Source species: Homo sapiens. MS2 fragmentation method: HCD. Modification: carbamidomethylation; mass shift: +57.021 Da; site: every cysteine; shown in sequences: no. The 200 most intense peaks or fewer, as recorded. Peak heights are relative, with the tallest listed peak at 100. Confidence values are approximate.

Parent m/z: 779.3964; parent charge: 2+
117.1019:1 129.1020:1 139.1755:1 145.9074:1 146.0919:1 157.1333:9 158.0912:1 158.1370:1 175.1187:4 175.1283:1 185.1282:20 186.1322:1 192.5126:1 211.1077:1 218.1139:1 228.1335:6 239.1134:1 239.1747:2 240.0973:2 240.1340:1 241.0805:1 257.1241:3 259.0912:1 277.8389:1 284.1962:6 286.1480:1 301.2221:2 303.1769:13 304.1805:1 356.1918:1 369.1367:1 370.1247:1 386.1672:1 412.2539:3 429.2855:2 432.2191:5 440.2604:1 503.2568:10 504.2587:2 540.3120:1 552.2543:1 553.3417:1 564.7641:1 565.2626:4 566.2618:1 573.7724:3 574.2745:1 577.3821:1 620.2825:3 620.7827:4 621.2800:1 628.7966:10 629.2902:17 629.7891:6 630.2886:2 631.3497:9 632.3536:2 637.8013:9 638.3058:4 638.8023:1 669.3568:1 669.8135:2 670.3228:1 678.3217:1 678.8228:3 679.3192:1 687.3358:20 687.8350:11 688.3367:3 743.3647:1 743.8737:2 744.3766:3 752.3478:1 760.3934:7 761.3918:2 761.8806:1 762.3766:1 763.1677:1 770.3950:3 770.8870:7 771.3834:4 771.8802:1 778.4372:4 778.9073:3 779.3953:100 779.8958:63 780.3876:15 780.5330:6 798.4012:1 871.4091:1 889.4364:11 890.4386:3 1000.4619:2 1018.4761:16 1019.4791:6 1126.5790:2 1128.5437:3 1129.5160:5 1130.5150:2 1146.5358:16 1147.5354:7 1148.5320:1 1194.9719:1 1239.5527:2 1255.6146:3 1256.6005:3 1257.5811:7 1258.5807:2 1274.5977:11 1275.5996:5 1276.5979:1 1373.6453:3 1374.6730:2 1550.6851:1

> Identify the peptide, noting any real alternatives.
ALVQQEEEKAEQR
Certainty: 0.99

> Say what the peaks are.
precursor²⁺ at 779.3953, precursor²⁺ 13C at 779.8958, y11²⁺ at 687.3358, b2 at 185.1282, y10-NH3²⁺ at 629.2902, y8 at 1018.4761, y9 at 1146.5358, y2 at 303.1769, y10 at 1274.5977, y7 at 889.4364, y11²⁺ 13C at 687.8350, y4 at 503.2568, y10-H2O²⁺ at 628.7966, y10²⁺ at 637.8013, a2 at 157.1333, y5 at 631.3497, precursor-NH3²⁺ at 770.8870, y6 at 760.3934, y9 13C at 1147.5354, y10-NH3²⁺ 13C at 629.7891, int(VQ) at 228.1335, b3 at 284.1962, y8 13C at 1019.4791, y9-NH3 at 1129.5160, y10 13C at 1275.5996, y3 at 432.2191, precursor-NH3²⁺ 13C at 771.3834, y10²⁺ 13C at 638.3058, y1 at 175.1187, y9-NH3²⁺ at 565.2626, y9²⁺ at 573.7724, b11 at 1255.6146, precursor-H2O²⁺ at 770.3950, b4 at 412.2539, int(QQ) at 257.1241, y11²⁺ 13C2 at 688.3367, y12²⁺ 13C at 744.3766, y7 13C at 890.4386, y11-NH3²⁺ at 678.8228, y6 13C at 761.3918, y8-H2O at 1000.4619, y9-NH3 13C at 1130.5150, y4 13C at 504.2587, b10 at 1126.5790, y10-NH3²⁺ 13C2 at 630.2886, y12²⁺ at 743.8737, y5 13C at 632.3536, b5 at 540.3120, precursor-NH3²⁺ 13C2 at 771.8802, y9 13C2 at 1148.5320, b6 at 669.3568, int(VQQ) at 356.1918, y10 13C2 at 1276.5979, y11-NH3²⁺ 13C at 679.3192, y9²⁺ 13C at 574.2745, y2 13C at 304.1805, y2-NH3 at 286.1480, b7 at 798.4012, b2 13C at 186.1322, y9-H2O²⁺ at 564.7641, y6-NH3 at 743.3647, y10²⁺ 13C2 at 638.8023, int(EE) at 259.0912, int(QQE) at 386.1672, int(EE-H2O) at 241.0805, a2 13C at 158.1370, y1-NH3 at 158.0912

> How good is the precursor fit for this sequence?
The theoretical value, m/z 779.3970, yields a relative error of -0.8 ppm.